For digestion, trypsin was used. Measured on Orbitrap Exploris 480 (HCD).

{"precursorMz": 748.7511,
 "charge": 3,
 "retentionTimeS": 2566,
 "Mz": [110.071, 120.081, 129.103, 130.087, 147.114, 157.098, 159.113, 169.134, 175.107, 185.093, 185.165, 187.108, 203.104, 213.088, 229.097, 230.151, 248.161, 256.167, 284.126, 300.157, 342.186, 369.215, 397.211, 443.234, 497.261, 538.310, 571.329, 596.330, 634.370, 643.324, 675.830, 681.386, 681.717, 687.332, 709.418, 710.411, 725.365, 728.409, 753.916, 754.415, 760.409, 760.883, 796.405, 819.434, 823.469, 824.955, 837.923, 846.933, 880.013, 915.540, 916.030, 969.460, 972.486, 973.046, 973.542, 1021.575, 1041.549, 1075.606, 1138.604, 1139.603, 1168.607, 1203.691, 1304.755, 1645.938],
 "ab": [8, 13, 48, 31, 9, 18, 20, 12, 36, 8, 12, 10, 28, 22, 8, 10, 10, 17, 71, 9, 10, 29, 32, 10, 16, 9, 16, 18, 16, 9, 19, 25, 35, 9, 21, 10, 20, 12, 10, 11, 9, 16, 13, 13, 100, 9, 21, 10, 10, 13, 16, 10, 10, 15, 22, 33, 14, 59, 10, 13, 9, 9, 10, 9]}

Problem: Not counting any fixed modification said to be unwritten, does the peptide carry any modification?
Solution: No modifications to list.

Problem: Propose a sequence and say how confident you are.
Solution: TTPDALPMLTKPEVIELFTK [0.99]

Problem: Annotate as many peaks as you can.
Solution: 823.469 -> y14++ | 284.126 -> internal PDA | 1075.606 -> y9 | 129.103 -> y1-H2O | 175.107 -> a2 | 681.717 -> y18+++ M+1 | 1021.575 -> y18++ | 397.211 -> internal PDAL | 130.087 -> y1-NH3 | 203.104 -> b2 | 681.386 -> y18+++ | 973.542 -> y17++ M+1 | 709.418 -> y12++ | 571.329 -> internal PMLTK | 973.046 -> y17++ | 1041.549 -> b10 | 915.540 -> y16++ | 120.081 -> immonium F | 1304.755 -> y11 | 342.186 -> internal LPM | 443.234 -> internal PMLT | 248.161 -> y2 | 230.151 -> y2-H2O | 880.013 -> y15++ | 1203.691 -> y10 | 538.310 -> y9++ | 1645.938 -> y14 | 147.114 -> y1 | 300.157 -> b3 | 185.093 -> b2-H2O